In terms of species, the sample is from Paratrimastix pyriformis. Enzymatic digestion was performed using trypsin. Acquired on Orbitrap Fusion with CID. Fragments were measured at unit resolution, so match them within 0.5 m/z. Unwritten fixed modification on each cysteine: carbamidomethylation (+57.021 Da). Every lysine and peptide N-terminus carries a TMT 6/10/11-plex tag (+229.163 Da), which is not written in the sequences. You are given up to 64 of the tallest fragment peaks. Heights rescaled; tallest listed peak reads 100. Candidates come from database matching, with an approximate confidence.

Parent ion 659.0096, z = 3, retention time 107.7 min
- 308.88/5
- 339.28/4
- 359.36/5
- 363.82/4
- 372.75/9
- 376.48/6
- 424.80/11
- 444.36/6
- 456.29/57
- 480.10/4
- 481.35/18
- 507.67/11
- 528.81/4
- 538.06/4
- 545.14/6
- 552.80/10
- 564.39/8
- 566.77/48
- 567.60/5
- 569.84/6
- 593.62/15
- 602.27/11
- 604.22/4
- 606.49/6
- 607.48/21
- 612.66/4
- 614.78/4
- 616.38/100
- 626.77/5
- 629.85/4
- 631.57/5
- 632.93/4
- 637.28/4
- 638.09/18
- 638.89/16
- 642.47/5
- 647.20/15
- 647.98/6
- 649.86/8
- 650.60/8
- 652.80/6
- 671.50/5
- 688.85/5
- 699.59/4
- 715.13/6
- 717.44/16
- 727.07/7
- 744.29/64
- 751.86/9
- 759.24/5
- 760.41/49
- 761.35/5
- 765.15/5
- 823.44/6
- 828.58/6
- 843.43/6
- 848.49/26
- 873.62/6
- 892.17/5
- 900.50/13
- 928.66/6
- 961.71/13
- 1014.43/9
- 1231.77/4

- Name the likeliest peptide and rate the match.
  {"M[+15.9949]LNIMLNGVQCPPSR": 0.98}

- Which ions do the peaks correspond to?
  y6++ 372.75, b5++ 424.80, y4 456.29, b6++ 481.35, y9++ 507.67, y10++ 564.39, b8++ 566.77, b9-H2O++ 607.48, y5 or b9++ 616.38, y11++ 629.85, b4 717.44, y6 744.29, b11-H2O++ or b11-NH3++ 751.86, b11++ 760.41, y7 843.43, b5 848.49, y8 900.50, b6 961.71, y9 1014.43, b9 1231.77

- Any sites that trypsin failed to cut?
  Count: 0.